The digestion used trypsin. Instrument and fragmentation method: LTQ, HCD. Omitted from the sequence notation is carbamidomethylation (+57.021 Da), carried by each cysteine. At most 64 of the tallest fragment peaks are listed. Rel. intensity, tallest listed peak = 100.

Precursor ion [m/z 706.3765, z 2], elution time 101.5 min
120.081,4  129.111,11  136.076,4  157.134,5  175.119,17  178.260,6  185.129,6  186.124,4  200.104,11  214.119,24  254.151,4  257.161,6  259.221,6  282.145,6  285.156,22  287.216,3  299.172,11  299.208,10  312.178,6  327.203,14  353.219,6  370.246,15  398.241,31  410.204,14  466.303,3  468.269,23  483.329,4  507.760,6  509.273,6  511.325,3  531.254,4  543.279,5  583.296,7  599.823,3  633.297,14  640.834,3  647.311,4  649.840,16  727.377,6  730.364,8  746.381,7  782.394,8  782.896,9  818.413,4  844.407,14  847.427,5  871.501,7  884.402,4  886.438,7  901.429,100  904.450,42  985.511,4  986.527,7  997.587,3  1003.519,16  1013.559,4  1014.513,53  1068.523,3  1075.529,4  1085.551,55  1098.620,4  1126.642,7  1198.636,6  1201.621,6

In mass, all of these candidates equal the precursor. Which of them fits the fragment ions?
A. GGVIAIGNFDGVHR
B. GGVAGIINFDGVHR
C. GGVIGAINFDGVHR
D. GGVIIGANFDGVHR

Best fit: A
Number of matched b and y ions: 17 for A, 10 for B, 12 for C and 12 for D.

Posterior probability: 0.99
Ions assigned: imm F at 120.081 | IA-CO internal at 157.134 | y1 at 175.119 | IA internal at 185.129 | a3 at 186.124 | b3 at 214.119 | IGN internal at 285.156 | a4 at 299.208 | y2 at 312.178 | b4 at 327.203 | a5 at 370.246 | b5 at 398.241 | y4 at 468.269 | a6 at 483.329 | y9++ at 507.760 | b6 at 511.325 | y10++ at 543.279 | y5 at 583.296 | y11++ at 599.823 | y6 at 730.364 | y7 at 844.407 | y8-NH3 at 884.402 | y8 at 901.429 | y9 at 1014.513 | y10-NH3 at 1068.523 | y10 at 1085.551 | y11 at 1198.636